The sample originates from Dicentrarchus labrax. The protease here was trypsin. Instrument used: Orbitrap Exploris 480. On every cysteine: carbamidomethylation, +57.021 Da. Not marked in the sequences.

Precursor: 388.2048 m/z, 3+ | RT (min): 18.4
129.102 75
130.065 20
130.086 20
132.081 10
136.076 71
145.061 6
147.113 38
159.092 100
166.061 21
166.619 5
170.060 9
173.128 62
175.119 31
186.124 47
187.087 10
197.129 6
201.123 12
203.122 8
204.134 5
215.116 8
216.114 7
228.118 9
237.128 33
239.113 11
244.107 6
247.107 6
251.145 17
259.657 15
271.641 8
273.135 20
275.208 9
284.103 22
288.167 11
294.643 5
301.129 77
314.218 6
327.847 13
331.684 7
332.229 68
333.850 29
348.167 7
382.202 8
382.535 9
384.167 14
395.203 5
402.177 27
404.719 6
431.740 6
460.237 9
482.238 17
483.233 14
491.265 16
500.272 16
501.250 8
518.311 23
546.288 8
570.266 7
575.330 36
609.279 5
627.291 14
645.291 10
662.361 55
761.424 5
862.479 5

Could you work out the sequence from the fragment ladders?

The precursor is at m/z 388.2048, its charge is 3+, and its neutral mass is 1161.593 Da.

y ions: C-terminus first, starting mass water plus a proton (19.018):
y1 147.113: +128.095 = K
y2 275.208: +128.095 = K
y3 332.229: +57.021 = G
y4 518.311: +186.082 = W
y5 575.330: +57.019 = G
y6 662.361: +87.031 = S
y7 761.424: +99.063 = V
y8 862.479: +101.055 = T
Last y ion to whole peptide (MH+): 300.12 = a gap that may be H + Y, or N + W (this step gives no order)

b series, N-terminal residue first, counted from a proton (1.007):
b2 301.129: +300.122 = a gap that may be H + Y, or N + W (this step gives no order)
b3 402.177: +101.048 = T
b4 501.250: +99.073 = V

Partial sequence: <300.122>TVSGWGKK.

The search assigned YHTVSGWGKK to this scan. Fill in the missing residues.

The gap of 300.122 is YH, calculated 300.122.
Peptide mass: 1161.593 Da (calculated).

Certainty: 0.99
Fragment matches: [(129.102, "y1-H2O"), (130.086, "y1-NH3"), (136.076, "immonium Y"), (145.061, "internal-SG"), (147.113, "y1"), (159.092, "immonium W"), (166.619, "y3++"), (173.128, "internal-TV-CO"), (186.124, "internal-GK"), (201.123, "internal-TV"), (216.114, "internal-GW-CO"), (239.113, "internal-HT"), (244.107, "internal-GW"), (251.145, "y4-NH3++"), (259.657, "y4++"), (273.135, "a2"), (275.208, "y2"), (288.167, "y5++"), (294.643, "b5++"), (301.129, "b2"), (314.218, "y3-H2O"), (331.684, "y6++"), (332.229, "y3"), (333.850, "y9+++"), (382.202, "p-H2O+++"), (382.535, "p-H2O+++ M+1"), (384.167, "b3-H2O"), (402.177, "b3"), (431.740, "y8++"), (483.233, "b4-H2O"), (491.265, "y9-H2O++"), (500.272, "y9++"), (501.250, "b4"), (518.311, "y4"), (570.266, "b5-H2O"), (575.330, "y5"), (627.291, "b6-H2O"), (662.361, "y6"), (761.424, "y7"), (862.479, "y8")]